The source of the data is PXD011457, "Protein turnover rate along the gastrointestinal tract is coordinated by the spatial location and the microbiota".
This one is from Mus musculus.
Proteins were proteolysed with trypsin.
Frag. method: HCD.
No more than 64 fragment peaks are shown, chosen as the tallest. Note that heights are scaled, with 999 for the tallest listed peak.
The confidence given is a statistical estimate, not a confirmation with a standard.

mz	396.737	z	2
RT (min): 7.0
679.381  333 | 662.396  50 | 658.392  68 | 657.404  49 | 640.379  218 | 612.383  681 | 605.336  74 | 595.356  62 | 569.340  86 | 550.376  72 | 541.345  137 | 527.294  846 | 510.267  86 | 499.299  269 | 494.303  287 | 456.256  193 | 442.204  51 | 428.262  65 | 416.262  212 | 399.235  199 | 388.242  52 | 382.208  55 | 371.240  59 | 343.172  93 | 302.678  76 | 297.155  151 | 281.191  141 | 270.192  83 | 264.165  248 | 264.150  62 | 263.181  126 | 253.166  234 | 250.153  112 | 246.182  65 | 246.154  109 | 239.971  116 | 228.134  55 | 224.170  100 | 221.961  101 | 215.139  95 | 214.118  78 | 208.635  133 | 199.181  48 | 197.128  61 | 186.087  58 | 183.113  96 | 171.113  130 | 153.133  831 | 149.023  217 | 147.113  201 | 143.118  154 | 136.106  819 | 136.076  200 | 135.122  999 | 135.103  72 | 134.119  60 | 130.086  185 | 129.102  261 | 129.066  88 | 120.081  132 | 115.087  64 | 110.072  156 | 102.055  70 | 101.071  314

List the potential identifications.
LGQGGVQK(+6) (firm, 99%)

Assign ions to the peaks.
153.133 → y1
281.191 → y2
494.303 → y5
679.381 → y7
171.113 → b2
135.122 → y1-H2O
136.106 → y1-NH3
263.181 → y2-H2O
264.165 → y2-NH3
605.336 → y6-NH3
143.118 → a2
214.118 → GGV internal
101.071 → Q immonium

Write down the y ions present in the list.
y1, y2, y5 and y7.